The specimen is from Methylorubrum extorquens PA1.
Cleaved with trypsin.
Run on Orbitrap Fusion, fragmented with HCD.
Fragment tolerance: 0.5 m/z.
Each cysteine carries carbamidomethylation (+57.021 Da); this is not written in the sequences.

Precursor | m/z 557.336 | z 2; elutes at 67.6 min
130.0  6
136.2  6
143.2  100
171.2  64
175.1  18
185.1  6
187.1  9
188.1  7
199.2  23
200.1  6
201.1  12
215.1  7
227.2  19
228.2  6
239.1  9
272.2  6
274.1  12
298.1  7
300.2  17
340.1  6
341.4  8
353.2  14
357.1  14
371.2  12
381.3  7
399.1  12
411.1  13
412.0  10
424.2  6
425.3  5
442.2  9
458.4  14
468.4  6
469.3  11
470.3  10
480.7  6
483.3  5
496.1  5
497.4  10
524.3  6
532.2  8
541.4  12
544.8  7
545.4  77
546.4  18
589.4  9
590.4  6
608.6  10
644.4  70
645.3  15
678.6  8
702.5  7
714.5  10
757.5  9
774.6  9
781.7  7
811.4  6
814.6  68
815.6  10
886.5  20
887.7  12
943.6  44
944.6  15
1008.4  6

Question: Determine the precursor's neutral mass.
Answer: 1112.657 Da, from (m/z − 1.00728) × 2.

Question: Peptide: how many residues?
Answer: The peptide has 11 residues.

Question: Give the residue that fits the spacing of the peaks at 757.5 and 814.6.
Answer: A residue mass of 57.0, that of glycine (G), matches the observed gap of 57.1.

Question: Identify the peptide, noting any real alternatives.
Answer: AVEGLVSALVR, 0.99

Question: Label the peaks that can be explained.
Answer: 175.1 [y1 +R] | 274.1 [y2 +V] | 458.4 [y4 +AL] | 545.4 [y5 +S] | 644.4 [y6 +V] | 757.5 [y7 +L] | 814.6 [y8 +G] | 943.6 [y9 +E] | 171.2 [b2 +AV] | 300.2 [b3 +E] | 357.1 [b4 +G] | 143.2 [a2] | 272.2 [a3] | 442.2 [a5] | 541.4 [a6] | 546.4 [y5 M+1] | 645.3 [y6 M+1] | 815.6 [y8 M+1] | 944.6 [y9 M+1]